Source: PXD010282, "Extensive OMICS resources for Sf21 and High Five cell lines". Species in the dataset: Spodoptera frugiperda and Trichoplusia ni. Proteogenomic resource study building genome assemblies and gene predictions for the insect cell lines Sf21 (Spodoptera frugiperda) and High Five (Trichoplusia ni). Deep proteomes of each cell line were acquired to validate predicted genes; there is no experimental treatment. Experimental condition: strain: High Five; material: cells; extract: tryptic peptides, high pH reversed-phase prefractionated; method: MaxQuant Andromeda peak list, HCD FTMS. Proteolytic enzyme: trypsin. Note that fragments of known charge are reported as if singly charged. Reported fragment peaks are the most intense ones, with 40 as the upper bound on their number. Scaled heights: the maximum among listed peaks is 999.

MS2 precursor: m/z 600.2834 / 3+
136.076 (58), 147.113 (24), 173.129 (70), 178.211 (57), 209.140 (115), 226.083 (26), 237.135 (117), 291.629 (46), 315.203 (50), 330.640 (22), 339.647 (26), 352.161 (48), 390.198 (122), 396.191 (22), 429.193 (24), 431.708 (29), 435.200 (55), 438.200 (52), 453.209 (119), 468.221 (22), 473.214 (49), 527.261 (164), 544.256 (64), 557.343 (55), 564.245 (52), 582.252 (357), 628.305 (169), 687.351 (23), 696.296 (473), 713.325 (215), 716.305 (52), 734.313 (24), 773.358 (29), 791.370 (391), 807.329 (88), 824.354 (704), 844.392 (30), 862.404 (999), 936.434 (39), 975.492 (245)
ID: HVDTENQIAYTHAGDK (confidence 99%)
Modifications: none | Formula: C76H115N23O28 | Theoretical neutral mass: 1797.8282 Da | Precursor mass error: +0.1 ppm | Bond coverage: 12 of 15 | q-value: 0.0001 | Source protein: Pyridine nucleotide-disulfide oxidoreductase domain-containing protein 1 (LOC113507912, A0A7E5X2Q4) | Neutral mass: 1797.828 Da | Stretches of unproven order: H1-V2, A13-D15
Ion assignments:
imm Y: 136.076
y1: 147.113
a2: 209.140
b2: 237.135
b5^2: 291.629
b6-18^2: 339.647
b3: 352.161
y4: 390.198
y7^2: 396.191
y8^2: 431.708
b4-18: 435.200
b4: 453.209
internal AYTH: 473.214
y5: 527.261
b5-18: 564.245
b5: 582.252
y6: 628.305
b6: 696.296
y7-18: 773.358
y7: 791.370
b7-17: 807.329
b7: 824.354
y8-18: 844.392
y8: 862.404
y9: 975.492